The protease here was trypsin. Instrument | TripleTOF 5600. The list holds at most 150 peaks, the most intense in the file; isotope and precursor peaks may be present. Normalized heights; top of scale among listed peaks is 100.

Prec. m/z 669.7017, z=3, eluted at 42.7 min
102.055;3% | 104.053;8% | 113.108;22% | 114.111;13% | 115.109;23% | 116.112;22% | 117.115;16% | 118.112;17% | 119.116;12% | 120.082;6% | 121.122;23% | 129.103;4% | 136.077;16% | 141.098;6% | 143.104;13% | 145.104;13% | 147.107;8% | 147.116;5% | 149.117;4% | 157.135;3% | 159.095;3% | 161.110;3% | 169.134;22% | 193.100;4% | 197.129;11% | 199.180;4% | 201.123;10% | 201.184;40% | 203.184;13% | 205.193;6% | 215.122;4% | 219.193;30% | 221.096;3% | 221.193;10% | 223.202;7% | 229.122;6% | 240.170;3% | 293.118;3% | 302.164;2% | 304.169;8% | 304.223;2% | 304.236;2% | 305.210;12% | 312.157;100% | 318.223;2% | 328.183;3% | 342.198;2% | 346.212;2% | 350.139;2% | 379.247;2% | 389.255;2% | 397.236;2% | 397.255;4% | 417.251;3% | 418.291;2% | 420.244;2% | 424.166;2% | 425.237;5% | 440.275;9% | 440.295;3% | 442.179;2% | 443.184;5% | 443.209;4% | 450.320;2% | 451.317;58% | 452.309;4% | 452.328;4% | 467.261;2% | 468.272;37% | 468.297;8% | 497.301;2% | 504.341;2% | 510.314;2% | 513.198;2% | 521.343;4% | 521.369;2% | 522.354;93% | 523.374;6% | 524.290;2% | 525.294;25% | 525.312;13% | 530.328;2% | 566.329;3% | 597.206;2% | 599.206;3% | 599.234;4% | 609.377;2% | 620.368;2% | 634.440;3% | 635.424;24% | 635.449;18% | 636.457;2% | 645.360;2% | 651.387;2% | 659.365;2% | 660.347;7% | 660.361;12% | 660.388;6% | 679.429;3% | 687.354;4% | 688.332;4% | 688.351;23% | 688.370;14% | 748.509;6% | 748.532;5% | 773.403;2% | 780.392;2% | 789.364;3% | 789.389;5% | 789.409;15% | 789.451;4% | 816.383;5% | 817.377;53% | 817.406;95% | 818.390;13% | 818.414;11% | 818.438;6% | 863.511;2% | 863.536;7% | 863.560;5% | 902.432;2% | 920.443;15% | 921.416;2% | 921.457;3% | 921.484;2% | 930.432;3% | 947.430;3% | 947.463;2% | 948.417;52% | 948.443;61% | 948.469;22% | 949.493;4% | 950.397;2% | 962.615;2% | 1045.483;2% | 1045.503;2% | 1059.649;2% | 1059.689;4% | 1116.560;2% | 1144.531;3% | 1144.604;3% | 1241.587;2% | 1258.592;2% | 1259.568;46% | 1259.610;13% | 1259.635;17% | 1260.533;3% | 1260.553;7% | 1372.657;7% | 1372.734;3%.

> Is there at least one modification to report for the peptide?
Yes, the peptide bears an iTRAQ 8-plex tag on the N-terminus and an iTRAQ 8-plex tag on K12.

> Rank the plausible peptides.
[iTRAQ8plex]-YGYEMPVDILAK[iTRAQ8plex]
P(correct): 0.99

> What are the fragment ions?
102.055 = Imm-E, 104.053 = Imm-M, 113.108 = reporter ion, 114.111 = reporter ion, 115.109 = reporter ion, 116.112 = reporter ion, 117.115 = reporter ion, 118.112 = reporter ion, 119.116 = reporter ion, 121.122 = reporter ion, 136.077 = Imm-Y, 312.157 = int. PVD, 318.223 = y3++, 440.275 = a1, 451.317 = y1, 468.272 = b1, 497.301 = a2, 521.343 = y7-H2O++, 522.354 = y2, 525.294 = b2, 635.449 = y3, 636.457 = y3 isotope, 651.387 = y9-H2O++, 660.361 = a3, 660.388 = y9++, 688.370 = b3, 748.532 = y4, 789.409 = a4, 817.406 = b4, 818.414 = b4 isotope, 863.560 = y5, 930.432 = b5-H2O, 948.443 = b5, 962.615 = y6, 1045.503 = b6, 1059.689 = y7, 1241.587 = b8-H2O, 1259.610 = b8, 1372.657 = b9

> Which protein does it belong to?
Proteasome subunit alpha type (Ahy_A01g004655, A0A445ANY1), residues 105 to 116.

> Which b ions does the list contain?
b1, b2, b3, b4, b5, b6, b8 and b9.